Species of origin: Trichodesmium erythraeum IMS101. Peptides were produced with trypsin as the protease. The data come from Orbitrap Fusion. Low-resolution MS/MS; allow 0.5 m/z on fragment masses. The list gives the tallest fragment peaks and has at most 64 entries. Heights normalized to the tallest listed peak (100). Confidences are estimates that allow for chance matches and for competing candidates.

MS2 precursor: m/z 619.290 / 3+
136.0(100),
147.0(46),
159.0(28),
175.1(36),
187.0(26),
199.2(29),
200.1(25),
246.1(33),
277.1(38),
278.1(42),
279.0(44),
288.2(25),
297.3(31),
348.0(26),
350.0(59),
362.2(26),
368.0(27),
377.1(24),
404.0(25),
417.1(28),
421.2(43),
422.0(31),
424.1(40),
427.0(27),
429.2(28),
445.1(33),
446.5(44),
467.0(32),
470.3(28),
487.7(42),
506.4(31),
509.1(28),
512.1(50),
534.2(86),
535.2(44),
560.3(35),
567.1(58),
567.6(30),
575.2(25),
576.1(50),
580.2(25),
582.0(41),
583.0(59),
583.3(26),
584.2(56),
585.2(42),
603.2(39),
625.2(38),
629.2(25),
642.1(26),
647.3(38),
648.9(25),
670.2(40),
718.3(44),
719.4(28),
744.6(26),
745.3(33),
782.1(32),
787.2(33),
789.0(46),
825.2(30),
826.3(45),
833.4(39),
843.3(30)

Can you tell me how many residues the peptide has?
Residue count: 16.

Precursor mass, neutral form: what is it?
1854.848 Da, from (m/z − 1.00728) × 3.

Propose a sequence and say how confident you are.
TMENIEAAYDAILMDR (prob. 99%)

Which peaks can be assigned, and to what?
immonium Y = 136.0; y4 or y9^2+ = 534.2; b9^2+ = 512.1; y3 = 421.2; y7 = 833.4; y5 = 647.3; y1 = 175.1; b8-NH3 = 843.3; y7^2+ = 417.1; b3 = 362.2